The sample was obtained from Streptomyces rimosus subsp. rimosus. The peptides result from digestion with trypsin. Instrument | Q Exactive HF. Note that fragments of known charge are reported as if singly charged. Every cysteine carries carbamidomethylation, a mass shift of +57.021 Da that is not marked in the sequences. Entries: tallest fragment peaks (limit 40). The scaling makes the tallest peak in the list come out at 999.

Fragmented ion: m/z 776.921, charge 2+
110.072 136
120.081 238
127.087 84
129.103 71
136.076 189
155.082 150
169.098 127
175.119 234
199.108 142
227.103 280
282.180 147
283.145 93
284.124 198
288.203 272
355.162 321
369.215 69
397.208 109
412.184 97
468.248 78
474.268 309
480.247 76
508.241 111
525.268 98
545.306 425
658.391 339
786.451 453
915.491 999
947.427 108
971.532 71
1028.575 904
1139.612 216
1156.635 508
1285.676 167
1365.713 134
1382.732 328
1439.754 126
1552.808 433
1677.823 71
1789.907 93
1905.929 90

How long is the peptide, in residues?
Residue count: 14.

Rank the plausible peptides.
  LGPEQLEQLAGEIR, 99%

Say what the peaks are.
127.087 → int(GP-CO)
155.082 → int(GP)
175.119 → y1
199.108 → int(PE-CO)
227.103 → int(PE)
284.124 → int(GPE)
288.203 → y2
355.162 → int(PEQ)
369.215 → a4
397.208 → b4
412.184 → int(GPEQ)
468.248 → int(PEQL)
474.268 → y4
508.241 → b5-NH3
525.268 → b5
545.306 → y5
658.391 → y6
786.451 → y7
915.491 → y8
1028.575 → y9
1139.612 → y10-NH3
1156.635 → y10
1285.676 → y11
1365.713 → y12-NH3
1382.732 → y12
1439.754 → y13

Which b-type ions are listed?
b4 and b5.

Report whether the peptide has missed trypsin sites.
No site was missed.

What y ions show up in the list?
y1, y2, y4, y5, y6, y7, y8, y9, y10, y11, y12 and y13.